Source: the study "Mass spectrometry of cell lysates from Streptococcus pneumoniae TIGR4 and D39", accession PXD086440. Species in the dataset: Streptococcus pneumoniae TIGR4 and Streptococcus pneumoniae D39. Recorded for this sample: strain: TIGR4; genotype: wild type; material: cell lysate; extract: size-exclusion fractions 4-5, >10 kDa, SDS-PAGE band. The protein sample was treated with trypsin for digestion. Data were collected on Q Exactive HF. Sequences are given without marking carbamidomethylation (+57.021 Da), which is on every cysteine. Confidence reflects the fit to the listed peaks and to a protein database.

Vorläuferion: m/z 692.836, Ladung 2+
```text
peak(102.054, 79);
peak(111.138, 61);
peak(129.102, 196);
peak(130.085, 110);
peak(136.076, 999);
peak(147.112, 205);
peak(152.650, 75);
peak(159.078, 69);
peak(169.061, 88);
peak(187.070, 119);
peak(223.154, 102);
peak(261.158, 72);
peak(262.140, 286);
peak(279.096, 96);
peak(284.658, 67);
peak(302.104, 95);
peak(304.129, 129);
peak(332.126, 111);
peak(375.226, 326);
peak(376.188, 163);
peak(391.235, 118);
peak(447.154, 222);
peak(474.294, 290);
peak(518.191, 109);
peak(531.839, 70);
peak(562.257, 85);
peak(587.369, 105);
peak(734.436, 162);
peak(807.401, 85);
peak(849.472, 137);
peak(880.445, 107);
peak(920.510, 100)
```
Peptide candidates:
1) EGYDADFIVLDK (0.99)
Modified residues: none
Formula: C63H93N13O22
Explained intensity: 80%
Backbone bonds with an ion: 9 of 11
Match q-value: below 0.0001
Source protein: N-acetylglucosamine-6-phosphate deacetylase (nagA, A0A0H2ZNU1)
Organism: Streptococcus pneumoniae
Fragment matches:
- immonium Y, 136.076
- y3, 375.226
- y4, 474.294
- y2, 262.140
- b4-H2O, 447.154
- y1, 147.112
- y1-H2O, 129.102
- DFI internal, 376.188
- y6, 734.436
- y7, 849.472
- b2, 187.070
- b3-H2O, 332.126
- y1-NH3, 130.085
- b5-H2O, 518.191
- y5, 587.369
- y8, 920.510
- YD internal, 279.096
- b2-H2O, 169.061
- a1, 102.054
- FI internal, 261.158
- a2, 159.078